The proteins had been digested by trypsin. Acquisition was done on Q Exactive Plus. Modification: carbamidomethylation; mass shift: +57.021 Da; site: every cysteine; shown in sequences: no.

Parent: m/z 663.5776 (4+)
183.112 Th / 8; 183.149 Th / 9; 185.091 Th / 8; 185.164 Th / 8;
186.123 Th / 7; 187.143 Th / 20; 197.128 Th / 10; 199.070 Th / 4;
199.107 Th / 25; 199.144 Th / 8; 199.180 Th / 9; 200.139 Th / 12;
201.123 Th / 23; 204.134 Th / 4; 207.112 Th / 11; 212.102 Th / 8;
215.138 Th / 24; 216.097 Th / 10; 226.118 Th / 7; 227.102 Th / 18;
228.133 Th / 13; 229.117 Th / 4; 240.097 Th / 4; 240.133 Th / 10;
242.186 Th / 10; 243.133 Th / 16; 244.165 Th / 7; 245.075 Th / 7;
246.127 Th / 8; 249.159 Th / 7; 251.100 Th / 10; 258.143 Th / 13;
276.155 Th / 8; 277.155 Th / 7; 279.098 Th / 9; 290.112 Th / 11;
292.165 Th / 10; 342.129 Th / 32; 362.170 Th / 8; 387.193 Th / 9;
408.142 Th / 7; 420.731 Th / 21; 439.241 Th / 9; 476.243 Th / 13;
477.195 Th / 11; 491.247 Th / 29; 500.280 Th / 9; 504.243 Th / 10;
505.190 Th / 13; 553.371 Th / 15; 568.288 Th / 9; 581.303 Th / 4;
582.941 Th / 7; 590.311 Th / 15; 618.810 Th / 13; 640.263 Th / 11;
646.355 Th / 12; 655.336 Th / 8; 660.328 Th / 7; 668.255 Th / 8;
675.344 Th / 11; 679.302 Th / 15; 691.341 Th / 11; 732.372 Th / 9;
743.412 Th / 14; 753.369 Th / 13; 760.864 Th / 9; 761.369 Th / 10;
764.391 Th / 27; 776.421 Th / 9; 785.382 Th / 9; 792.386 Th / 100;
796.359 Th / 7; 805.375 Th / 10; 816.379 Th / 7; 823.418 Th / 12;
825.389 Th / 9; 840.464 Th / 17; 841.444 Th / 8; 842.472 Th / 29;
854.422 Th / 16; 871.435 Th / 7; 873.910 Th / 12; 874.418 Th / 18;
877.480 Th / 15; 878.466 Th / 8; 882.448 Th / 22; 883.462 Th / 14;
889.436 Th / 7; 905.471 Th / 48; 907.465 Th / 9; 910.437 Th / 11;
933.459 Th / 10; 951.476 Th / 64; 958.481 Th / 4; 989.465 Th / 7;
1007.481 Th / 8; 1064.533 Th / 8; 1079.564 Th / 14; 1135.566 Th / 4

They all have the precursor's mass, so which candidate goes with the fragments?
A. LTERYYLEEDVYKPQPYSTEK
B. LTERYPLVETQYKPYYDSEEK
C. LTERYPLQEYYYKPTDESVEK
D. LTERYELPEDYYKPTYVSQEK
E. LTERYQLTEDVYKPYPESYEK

D, sequence LTERYELPEDYYKPTYVSQEK.

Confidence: confident
Peak identities:
y2+	276.16
y4+	491.25
y4++	246.13
y5+	590.31
y6+	753.37
y7+	854.42
y8+	951.48
y8++	476.24
y9+	1079.56
y12++	760.86
y13++	825.39
y14++	873.91
y14+++	582.94
b2+	215.14
b4+	500.28
b6+	792.39
b7+	905.47
y2-H2O+	258.14
y3-NH3+	387.19
y8-H2O+	933.46
y13-H2O++	816.38
b2-H2O+	197.13
a2+	187.14
a6+	764.39
a7+	877.48
internal PED	342.13
internal PTY	362.17
internal EDY	408.14
internal PEDY	505.19
internal PEDYY	668.26
y12++ M+1	761.37
y14++ M+1	874.42